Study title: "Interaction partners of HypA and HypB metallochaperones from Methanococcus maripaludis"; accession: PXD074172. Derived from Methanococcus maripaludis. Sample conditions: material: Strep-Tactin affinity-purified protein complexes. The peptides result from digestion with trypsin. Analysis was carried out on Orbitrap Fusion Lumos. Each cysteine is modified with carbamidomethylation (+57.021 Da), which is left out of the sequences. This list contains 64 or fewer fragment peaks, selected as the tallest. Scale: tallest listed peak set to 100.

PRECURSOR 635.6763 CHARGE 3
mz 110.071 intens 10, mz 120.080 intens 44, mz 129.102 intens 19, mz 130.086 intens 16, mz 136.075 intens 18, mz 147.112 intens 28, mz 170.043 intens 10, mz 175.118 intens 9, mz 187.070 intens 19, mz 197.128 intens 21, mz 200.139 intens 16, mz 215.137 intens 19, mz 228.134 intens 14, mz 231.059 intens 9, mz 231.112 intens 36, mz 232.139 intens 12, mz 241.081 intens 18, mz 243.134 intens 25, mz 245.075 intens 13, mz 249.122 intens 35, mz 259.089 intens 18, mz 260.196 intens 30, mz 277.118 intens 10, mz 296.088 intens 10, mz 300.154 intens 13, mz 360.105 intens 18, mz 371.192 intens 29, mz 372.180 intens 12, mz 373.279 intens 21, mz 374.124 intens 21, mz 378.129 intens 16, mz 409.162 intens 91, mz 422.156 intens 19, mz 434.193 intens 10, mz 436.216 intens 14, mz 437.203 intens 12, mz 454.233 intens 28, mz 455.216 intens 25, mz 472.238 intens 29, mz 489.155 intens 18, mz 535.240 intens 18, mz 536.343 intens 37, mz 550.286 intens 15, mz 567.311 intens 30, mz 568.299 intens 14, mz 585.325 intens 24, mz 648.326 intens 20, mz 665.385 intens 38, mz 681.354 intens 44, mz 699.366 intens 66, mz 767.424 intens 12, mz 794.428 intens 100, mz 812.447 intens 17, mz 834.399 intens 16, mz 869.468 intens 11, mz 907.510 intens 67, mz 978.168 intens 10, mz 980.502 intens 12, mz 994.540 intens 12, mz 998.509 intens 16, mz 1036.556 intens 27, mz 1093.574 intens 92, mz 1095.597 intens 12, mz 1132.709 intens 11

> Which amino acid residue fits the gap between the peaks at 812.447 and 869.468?
Peak-to-peak difference 57.021; matches glycine (G), residue mass 57.021.

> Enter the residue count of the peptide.
It has 16 residues.

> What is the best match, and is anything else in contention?
QLETINIGELEEYILK (0.99)

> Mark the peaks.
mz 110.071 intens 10 ?, mz 120.080 intens 44 ?, mz 129.102 intens 19 y(1)-H2O, mz 130.086 intens 16 y(1)-NH3, mz 136.075 intens 18 imm(Y), mz 147.112 intens 28 y(1), mz 170.043 intens 10 ?, mz 175.118 intens 9 ?, mz 187.070 intens 19 int GE, mz 197.128 intens 21 int TI-H2O, mz 200.139 intens 16 int IN-CO, mz 215.137 intens 19 int TI, mz 228.134 intens 14 int IN, mz 231.059 intens 9 ?, mz 231.112 intens 36 ?, mz 232.139 intens 12 ?, mz 241.081 intens 18 int EE-H2O, mz 243.134 intens 25 int LE, mz 245.075 intens 13 ?, mz 249.122 intens 35 ?, mz 259.089 intens 18 int EE, mz 260.196 intens 30 y(2), mz 277.118 intens 10 ?, mz 296.088 intens 10 ?, mz 300.154 intens 13 int IGE, mz 360.105 intens 18 ?, mz 371.192 intens 29 b(3), mz 372.180 intens 12 ?, mz 373.279 intens 21 y(3), mz 374.124 intens 21 ?, mz 378.129 intens 16 ?, mz 409.162 intens 91 ?, mz 422.156 intens 19 int EEY, mz 434.193 intens 10 ?, mz 436.216 intens 14 ?, mz 437.203 intens 12 ?, mz 454.233 intens 28 b(4)-H2O, mz 455.216 intens 25 b(4)-NH3, mz 472.238 intens 29 b(4), mz 489.155 intens 18 ?, mz 535.240 intens 18 int LEEY, mz 536.343 intens 37 y(4), mz 550.286 intens 15 ?, mz 567.311 intens 30 b(5)-H2O, mz 568.299 intens 14 b(5)-NH3, mz 585.325 intens 24 b(5), mz 648.326 intens 20 ?, mz 665.385 intens 38 y(5), mz 681.354 intens 44 b(6)-H2O, mz 699.366 intens 66 b(6), mz 767.424 intens 12 ?, mz 794.428 intens 100 y(6), mz 812.447 intens 17 b(7), mz 834.399 intens 16 ?, mz 869.468 intens 11 b(8), mz 907.510 intens 67 y(7), mz 978.168 intens 10 ?, mz 980.502 intens 12 b(9)-H2O, mz 994.540 intens 12 ?, mz 998.509 intens 16 b(9), mz 1036.556 intens 27 y(8), mz 1093.574 intens 92 y(9), mz 1095.597 intens 12 ?, mz 1132.709 intens 11 ?